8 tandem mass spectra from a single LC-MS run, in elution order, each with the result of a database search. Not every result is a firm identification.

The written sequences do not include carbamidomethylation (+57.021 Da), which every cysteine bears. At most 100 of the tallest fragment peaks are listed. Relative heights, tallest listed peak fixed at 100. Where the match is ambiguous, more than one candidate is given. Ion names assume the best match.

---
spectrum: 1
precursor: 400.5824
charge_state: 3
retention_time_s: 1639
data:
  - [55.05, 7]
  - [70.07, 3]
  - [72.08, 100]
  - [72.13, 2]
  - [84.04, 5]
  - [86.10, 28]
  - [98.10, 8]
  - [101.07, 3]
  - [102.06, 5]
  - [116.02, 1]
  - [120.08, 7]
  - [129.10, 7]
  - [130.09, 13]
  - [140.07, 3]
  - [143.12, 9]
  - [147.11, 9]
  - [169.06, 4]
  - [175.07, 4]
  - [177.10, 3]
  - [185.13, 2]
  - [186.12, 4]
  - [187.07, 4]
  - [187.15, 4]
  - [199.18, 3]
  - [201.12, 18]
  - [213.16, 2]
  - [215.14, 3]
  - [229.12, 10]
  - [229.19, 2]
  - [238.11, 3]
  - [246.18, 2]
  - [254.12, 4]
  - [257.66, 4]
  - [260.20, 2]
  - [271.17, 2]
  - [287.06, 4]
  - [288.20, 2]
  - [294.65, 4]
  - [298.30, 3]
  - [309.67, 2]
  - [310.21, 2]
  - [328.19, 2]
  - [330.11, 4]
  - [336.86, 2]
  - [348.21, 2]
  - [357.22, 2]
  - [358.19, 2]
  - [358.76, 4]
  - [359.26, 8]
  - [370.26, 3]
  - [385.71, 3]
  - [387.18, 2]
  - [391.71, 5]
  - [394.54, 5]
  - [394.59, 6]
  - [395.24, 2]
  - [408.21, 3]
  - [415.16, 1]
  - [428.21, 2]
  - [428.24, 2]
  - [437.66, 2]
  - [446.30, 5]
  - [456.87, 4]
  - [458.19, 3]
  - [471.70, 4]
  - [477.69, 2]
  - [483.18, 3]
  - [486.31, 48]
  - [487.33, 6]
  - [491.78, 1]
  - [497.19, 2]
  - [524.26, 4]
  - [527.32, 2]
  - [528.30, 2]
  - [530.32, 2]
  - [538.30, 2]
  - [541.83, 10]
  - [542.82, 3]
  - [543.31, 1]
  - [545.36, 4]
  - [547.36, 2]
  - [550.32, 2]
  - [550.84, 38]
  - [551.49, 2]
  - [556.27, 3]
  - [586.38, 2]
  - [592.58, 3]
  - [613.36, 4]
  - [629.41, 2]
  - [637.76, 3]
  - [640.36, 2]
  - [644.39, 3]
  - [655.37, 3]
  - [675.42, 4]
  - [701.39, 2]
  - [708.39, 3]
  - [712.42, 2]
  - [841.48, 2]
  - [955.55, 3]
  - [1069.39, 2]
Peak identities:
147.11 y1 +K
260.20 y2 +L
446.30 y4 +SV
545.36 y5 +V
486.31 y9²⁺
550.84 y10²⁺ +E
229.12 b2 +VE
527.32 b5 +GK(me)V
655.37 b6 +Q
328.19 b6²⁺
841.48 b8 +VS
129.10 y1-H2O
130.09 y1-NH3
215.14 y4-NH3²⁺
541.83 y10-H2O²⁺
201.12 a2
187.07 internal EG
72.08 Imm-V
84.04 Imm-E-H2O
86.10 Imm-L/I
101.07 Imm-Q
102.06 Imm-E
Possible sequences:
  VEGK(me)VQVSVLK: 0.85
Matched intensity: 57%
Bond coverage: 8 of 10
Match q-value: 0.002

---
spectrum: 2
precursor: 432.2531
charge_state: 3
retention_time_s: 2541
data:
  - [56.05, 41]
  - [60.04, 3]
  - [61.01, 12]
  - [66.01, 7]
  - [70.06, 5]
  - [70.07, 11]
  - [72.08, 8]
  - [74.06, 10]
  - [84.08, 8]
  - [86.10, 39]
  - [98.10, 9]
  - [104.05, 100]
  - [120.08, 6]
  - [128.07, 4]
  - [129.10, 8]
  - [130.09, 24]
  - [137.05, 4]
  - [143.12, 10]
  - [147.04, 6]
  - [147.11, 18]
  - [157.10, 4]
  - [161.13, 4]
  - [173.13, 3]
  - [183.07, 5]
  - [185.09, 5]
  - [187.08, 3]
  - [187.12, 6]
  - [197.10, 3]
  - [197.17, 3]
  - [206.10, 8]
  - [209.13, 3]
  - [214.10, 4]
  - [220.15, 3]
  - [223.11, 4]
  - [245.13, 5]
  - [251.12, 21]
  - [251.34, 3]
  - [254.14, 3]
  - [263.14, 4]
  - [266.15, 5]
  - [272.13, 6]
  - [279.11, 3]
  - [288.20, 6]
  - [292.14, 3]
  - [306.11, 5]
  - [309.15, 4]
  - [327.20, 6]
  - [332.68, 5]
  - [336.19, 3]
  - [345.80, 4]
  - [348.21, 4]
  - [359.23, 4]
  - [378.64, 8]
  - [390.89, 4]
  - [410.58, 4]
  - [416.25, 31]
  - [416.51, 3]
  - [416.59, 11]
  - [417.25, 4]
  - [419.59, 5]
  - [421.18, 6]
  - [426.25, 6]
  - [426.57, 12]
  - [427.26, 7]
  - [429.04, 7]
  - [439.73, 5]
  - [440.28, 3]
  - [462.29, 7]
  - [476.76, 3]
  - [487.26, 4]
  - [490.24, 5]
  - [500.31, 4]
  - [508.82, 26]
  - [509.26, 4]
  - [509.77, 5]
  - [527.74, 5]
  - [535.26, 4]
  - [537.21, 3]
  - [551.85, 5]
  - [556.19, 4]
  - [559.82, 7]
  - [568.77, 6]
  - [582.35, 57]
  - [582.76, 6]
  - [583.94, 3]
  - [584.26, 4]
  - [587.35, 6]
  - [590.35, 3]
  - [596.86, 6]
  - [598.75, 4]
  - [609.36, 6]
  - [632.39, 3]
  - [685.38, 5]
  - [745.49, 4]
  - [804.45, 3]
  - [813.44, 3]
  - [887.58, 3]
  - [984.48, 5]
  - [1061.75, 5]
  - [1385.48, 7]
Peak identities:
147.11 y1 +K
74.06 y1²⁺
462.29 y4 +TTI
632.39 y6 +GI
745.49 y7 +L
887.58 y8 +K(me)
508.82 y9²⁺ +E
582.35 y10²⁺ +F
130.09 y1-NH3
500.31 y9-NH3²⁺
509.77 b9-NH3²⁺
251.12 a2
426.25 precursor-H2O³⁺
426.57 precursor-NH3³⁺
86.10 Imm-L/I
104.05 Imm-M
120.08 Imm-F
Possible sequences:
  MFEK(me)LGITTIK: 0.80
  MFE(me)KLGITTIK: 0.05

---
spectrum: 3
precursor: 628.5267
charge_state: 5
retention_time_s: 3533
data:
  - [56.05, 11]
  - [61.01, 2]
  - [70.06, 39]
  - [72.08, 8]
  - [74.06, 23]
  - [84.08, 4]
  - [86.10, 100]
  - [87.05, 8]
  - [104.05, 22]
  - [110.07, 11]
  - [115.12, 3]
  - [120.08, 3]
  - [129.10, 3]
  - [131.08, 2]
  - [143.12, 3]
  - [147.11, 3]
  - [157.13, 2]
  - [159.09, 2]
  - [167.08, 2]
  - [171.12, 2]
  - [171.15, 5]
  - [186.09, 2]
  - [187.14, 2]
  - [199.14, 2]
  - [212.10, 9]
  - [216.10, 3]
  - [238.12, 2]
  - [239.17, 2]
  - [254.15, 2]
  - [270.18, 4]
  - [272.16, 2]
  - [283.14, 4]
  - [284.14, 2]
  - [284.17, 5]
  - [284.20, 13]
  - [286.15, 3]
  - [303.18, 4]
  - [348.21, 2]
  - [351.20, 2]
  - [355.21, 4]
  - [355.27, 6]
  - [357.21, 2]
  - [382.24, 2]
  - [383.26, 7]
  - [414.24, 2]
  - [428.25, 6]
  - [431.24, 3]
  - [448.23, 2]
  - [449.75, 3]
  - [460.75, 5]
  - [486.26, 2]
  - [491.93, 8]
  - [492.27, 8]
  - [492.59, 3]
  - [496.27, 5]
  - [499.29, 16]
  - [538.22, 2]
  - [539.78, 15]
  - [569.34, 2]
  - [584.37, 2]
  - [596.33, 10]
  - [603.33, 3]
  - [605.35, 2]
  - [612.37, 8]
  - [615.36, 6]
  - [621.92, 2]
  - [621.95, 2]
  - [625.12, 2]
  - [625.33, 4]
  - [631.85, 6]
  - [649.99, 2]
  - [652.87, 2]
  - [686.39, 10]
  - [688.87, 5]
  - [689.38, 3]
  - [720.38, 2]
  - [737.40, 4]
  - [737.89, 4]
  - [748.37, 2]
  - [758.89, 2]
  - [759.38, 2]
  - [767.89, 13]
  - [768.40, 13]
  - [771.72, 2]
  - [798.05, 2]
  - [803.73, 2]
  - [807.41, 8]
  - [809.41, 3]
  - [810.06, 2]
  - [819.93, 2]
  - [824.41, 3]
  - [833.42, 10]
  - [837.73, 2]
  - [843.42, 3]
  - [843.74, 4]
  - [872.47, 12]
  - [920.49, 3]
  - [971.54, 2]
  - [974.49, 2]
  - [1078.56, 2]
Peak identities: nothing assigned
Possible sequences: no reliable match

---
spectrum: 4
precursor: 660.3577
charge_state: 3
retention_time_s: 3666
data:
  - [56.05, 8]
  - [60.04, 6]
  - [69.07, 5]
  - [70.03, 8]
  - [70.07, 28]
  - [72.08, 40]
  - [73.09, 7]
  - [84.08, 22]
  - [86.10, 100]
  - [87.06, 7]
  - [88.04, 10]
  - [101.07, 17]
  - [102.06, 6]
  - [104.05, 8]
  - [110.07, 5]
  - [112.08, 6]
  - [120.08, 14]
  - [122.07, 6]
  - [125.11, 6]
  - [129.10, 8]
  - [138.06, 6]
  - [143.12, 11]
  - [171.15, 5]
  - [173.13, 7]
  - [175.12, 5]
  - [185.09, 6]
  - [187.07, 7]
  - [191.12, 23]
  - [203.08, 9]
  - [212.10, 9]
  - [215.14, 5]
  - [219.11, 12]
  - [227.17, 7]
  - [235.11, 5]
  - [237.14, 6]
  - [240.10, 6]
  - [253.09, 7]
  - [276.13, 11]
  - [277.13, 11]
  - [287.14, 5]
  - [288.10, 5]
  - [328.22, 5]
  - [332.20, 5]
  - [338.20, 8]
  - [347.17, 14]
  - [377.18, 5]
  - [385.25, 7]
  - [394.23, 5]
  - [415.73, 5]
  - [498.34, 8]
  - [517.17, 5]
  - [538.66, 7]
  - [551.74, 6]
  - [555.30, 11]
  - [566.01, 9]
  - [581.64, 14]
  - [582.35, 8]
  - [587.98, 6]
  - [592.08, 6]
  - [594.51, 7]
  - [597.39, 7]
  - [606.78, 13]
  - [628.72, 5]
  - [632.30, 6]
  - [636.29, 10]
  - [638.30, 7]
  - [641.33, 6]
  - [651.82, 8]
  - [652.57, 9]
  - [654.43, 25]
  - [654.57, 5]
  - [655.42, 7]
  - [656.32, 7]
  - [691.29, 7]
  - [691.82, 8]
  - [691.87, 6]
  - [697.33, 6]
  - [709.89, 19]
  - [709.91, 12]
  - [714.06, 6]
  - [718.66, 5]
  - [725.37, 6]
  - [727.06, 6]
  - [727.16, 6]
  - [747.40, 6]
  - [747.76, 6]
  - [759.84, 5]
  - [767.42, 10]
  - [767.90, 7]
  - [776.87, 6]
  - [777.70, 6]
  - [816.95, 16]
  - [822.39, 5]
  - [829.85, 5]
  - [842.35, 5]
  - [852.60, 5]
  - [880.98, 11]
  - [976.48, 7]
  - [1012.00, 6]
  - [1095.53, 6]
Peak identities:
175.12 y1 +R
385.25 y3 +PL
498.34 y4 +L
654.43 y6 +GV
767.42 y15²⁺
816.95 y16²⁺ +V
880.98 y17²⁺ +Q
219.11 b2 +AF
347.17 b3 +Q
191.12 a2
60.04 Imm-S
70.07 Imm-P
72.08 Imm-V
86.10 Imm-L/I
101.07 Imm-Q
120.08 Imm-F
Possible sequences:
  AFQVDPTSGSVTLGVLPLR + a sodium ion in place of a proton (+21.982 Da) (site open): 0.40

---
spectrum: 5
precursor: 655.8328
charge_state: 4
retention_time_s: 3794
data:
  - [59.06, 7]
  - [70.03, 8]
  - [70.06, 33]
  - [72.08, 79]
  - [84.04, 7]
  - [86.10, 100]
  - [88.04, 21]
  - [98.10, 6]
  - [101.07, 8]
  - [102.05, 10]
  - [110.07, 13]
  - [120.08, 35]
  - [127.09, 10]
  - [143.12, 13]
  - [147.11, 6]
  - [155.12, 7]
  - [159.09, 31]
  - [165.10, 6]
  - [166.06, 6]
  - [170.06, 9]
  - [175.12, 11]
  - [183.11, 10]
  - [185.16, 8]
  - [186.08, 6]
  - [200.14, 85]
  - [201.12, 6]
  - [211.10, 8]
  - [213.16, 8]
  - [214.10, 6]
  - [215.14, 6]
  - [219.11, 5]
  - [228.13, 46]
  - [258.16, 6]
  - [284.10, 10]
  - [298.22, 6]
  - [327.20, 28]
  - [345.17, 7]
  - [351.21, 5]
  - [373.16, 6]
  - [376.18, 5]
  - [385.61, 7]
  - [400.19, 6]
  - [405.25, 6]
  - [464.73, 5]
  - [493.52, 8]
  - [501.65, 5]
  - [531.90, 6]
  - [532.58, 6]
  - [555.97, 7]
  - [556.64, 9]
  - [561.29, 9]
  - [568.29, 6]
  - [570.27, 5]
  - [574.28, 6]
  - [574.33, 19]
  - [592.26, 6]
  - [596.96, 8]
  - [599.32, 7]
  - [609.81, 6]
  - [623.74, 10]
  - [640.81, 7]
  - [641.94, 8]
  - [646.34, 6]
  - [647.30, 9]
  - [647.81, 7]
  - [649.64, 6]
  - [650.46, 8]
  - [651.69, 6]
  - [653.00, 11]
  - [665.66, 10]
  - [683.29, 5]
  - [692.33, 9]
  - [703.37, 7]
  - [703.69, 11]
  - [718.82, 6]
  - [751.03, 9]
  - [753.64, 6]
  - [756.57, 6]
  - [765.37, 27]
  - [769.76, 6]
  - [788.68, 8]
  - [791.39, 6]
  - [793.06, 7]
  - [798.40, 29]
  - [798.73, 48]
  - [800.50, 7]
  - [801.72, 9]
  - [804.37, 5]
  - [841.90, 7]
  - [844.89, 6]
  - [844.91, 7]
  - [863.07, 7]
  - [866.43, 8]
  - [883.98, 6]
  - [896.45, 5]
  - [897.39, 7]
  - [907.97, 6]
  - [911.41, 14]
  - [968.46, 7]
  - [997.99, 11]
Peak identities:
175.12 y1 +R
574.33 y5
800.50 y7 +II
561.29 y14³⁺
765.37 y20³⁺
798.40 y21³⁺ +V
228.13 b2 +NL
327.20 b3 +V
258.16 y2-H2O
211.10 b2-NH3
200.14 a2
185.16 internal LV-CO
213.16 internal LV
72.08 Imm-V
84.04 Imm-E-H2O
86.10 Imm-L/I
101.07 Imm-Q
102.05 Imm-E
110.07 Imm-H
159.09 Imm-W
798.73 y21³⁺+i
Possible sequences:
  NLVWNAGALHYSDEVEIIQGLTR, carrying a sodium ion in place of a proton (+21.982 Da) at an undetermined site: 0.30

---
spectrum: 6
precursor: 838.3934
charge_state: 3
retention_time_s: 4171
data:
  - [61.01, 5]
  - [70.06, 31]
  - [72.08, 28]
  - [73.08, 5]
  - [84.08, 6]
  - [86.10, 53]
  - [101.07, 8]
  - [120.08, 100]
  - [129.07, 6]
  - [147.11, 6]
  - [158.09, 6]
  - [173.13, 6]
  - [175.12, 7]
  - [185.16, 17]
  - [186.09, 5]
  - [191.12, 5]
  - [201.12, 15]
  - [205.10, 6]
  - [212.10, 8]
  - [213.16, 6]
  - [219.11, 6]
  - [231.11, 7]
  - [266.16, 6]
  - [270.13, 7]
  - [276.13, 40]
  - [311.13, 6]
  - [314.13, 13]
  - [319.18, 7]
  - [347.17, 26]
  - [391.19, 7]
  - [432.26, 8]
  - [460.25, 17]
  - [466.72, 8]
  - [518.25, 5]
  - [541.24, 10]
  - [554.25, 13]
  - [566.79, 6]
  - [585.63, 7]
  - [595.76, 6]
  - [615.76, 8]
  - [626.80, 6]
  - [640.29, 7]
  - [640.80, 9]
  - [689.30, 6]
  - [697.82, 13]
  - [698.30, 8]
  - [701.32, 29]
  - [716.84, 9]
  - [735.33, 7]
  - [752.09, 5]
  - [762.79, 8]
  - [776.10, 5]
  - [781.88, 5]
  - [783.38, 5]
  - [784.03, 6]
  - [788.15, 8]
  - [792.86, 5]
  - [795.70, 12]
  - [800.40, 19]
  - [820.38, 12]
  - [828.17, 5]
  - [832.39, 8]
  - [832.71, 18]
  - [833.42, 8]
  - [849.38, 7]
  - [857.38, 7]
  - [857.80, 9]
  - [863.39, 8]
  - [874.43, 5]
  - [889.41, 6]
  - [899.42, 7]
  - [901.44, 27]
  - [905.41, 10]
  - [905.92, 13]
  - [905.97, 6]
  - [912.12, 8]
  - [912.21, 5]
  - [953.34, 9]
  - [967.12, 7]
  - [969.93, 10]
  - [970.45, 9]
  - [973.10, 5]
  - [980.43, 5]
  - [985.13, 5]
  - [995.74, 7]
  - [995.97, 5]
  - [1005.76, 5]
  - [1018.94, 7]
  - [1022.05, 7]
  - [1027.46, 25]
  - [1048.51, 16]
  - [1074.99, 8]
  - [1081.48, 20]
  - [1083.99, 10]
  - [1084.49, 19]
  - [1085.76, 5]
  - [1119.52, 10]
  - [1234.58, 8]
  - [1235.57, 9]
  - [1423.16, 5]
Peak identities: nothing assigned
Possible sequences: unknown

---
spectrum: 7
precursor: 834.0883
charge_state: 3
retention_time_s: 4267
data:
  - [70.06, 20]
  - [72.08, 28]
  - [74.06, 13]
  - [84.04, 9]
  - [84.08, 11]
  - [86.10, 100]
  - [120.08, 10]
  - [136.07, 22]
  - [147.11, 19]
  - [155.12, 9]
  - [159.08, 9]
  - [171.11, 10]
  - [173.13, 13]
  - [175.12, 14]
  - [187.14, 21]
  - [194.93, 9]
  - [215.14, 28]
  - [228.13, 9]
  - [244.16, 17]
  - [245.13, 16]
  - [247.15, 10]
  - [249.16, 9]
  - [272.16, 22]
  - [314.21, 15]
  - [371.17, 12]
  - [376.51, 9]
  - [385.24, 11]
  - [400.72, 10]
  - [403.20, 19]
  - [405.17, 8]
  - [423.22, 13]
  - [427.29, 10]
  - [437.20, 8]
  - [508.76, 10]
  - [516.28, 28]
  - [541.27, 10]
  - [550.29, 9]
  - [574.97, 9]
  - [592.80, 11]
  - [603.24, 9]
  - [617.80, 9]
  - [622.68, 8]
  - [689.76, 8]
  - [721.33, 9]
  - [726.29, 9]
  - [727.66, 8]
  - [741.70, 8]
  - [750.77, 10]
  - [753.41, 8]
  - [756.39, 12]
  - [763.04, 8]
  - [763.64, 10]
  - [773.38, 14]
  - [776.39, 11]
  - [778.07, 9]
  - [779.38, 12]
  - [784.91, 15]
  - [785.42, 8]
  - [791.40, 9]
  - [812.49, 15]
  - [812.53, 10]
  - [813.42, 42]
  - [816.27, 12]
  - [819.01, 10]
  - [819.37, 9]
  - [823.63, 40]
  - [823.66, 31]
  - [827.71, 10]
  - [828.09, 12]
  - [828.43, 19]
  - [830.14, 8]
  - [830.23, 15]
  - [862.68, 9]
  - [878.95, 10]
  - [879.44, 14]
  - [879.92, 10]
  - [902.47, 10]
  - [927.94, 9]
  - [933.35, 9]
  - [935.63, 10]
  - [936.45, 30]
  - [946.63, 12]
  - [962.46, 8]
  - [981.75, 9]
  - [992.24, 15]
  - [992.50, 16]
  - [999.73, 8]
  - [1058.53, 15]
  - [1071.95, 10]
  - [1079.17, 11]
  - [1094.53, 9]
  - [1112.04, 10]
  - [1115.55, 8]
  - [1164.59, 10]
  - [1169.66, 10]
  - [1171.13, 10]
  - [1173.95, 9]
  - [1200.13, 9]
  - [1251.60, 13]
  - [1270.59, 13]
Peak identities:
175.12 y1 +R
400.72 y6²⁺
756.39 y13²⁺
784.91 y14²⁺ +G
813.42 y15²⁺ +G
878.95 y16²⁺ +M
936.45 y17²⁺ +N(deam)
1058.53 y19²⁺ +ML
1200.13 y22²⁺ +GIL
159.08 b2 +TG
272.16 b3 +I
385.24 b4 +L
516.28 b5 +M
776.39 y14-NH3²⁺
927.94 y17-NH3²⁺
74.06 a1
244.16 a3
828.09 precursor-H2O³⁺
828.43 precursor-NH3³⁺
70.06 Imm-P
72.08 Imm-V
84.04 Imm-E-H2O
86.10 Imm-L/I
120.08 Imm-F
Possible sequences:
  TGILMLN(deam)MGGPETLGDVHDFLLR: 0.85
  TGILMLNMGGPETLGDVHDFLLR as its M+1 isotope: 0.05
Matched intensity: 35%
Bond coverage: 12 of 22
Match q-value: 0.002

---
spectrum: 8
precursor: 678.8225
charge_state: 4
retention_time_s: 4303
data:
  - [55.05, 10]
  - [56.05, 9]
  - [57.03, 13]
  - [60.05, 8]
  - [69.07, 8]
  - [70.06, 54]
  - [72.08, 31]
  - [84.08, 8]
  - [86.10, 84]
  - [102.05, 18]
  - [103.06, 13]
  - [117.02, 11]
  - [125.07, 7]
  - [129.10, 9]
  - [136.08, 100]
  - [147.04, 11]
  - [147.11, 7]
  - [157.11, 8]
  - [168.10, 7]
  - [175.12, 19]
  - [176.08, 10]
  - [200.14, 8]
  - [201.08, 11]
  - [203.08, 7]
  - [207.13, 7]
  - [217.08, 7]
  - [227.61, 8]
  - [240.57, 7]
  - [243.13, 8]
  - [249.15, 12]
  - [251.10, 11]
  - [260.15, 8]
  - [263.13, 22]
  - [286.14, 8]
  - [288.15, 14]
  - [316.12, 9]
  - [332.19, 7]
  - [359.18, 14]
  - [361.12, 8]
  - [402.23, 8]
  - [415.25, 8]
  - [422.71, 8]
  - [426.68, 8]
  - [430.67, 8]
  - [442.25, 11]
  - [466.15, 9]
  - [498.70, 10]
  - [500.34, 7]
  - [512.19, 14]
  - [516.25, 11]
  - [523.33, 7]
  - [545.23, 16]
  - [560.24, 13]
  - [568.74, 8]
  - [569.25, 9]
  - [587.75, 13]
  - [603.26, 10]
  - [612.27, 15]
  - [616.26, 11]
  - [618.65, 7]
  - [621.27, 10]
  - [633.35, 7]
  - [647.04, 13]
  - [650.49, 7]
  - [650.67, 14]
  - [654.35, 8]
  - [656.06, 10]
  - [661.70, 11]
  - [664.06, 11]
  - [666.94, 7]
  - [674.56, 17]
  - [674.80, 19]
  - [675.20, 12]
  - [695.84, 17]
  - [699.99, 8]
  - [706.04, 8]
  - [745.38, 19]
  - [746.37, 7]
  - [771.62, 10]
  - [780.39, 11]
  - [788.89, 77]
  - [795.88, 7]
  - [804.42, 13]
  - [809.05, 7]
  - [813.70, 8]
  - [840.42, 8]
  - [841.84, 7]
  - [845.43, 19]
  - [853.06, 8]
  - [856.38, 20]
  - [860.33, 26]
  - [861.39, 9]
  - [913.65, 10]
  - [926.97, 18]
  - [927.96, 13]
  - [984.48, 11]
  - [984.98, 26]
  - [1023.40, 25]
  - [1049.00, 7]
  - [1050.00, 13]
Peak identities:
147.11 y1 +K
695.84 y11²⁺
745.38 y12²⁺ +V
788.89 y13²⁺ +S
845.43 y14²⁺ +L
926.97 y15²⁺ +Y
984.48 y16²⁺ +D
1049.00 y17²⁺ +E
809.05 y20³⁺ +PCA
288.15 b2 +RM
545.23 b4 +PC
616.26 b5 +A
860.33 b7 +ED
430.67 b7²⁺
1023.40 b8 +Y
512.19 b8²⁺
568.74 b9²⁺ +L
612.27 b10²⁺ +S
129.10 y1-H2O
217.08 y3-H2O²⁺
780.39 y13-NH3²⁺
560.24 b9-NH3²⁺
603.26 b10-H2O²⁺
260.15 a2
674.56 precursor-NH3⁴⁺
201.08 internal AE
70.06 Imm-P
72.08 Imm-V
84.08 Imm-K-NH3
86.10 Imm-L/I
102.05 Imm-E
136.08 Imm-Y
569.25 b9²⁺+i
674.80 precursor-NH3⁴⁺+i
Possible sequences:
  RMPCAEDYLSVVLNQLCVLHEK plus a potassium ion in place of a proton (+37.956 Da), site not determined: 0.40

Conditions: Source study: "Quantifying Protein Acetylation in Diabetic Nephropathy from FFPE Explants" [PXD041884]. The material is from Homo sapiens. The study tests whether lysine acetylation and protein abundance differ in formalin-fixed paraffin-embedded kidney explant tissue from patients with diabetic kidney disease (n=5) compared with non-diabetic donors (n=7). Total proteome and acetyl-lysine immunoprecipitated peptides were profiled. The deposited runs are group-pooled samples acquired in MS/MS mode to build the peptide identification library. FFPE curls deparaffinized with heptane, proteins extracted with Qproteome FFPE kit plus sonication, urea tryptic digestion, Sep-Pak cleanup, acetyl-Lys immunoprecipitation; reversed-phase LC on Agilent 6550 Q-TOF, positive mode, data-dependent CID MS/MS for library, MS-only for quantitation. Sample conditions: material: kidney explant tissue (formalin-fixed paraffin-embedded); clinical group: diabetic kidney disease. Digestion enzyme: trypsin. For these measurements the instrument was 6550 iFunnel Q-TOF LC/MS and fragmentation was done by CID.